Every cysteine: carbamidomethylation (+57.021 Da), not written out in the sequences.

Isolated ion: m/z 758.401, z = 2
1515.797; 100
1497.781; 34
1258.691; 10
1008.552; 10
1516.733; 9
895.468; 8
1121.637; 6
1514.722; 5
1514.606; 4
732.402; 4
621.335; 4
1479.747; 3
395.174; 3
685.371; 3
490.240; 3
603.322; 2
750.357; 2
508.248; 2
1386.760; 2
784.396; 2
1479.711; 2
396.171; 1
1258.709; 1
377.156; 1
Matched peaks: 732.40 y6, 895.47 y7 +Y, 1008.55 y8 +I, 1121.64 y9 +I, 1258.69 y10 +H, 1386.76 y11 +Q, 395.17 b3 +EQH, 508.25 b4 +I, 621.34 b5 +I, 784.40 b6 +Y, 685.37 y11-NH3++, 377.16 b3-H2O, 490.24 b4-H2O, 603.32 b5-H2O, 1515.80 p
Likeliest peptide: EQHIIYTWQGLK
Certainty: 0.95
PTMs: none; Molecular formula: C71H106N18O19; Monoisotopic mass: 1514.7882 Da; Intensity explained: 72%; Bonds covered: 6 of 11; Measured neutral mass: 1514.787 Da; Order not shown by the fragments: T7-K12

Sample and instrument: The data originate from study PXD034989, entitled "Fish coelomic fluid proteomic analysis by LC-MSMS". The sample: organism: Oncorhynchus mykiss. Digestion was done with trypsin. Acquisition instrument: timsTOF Pro.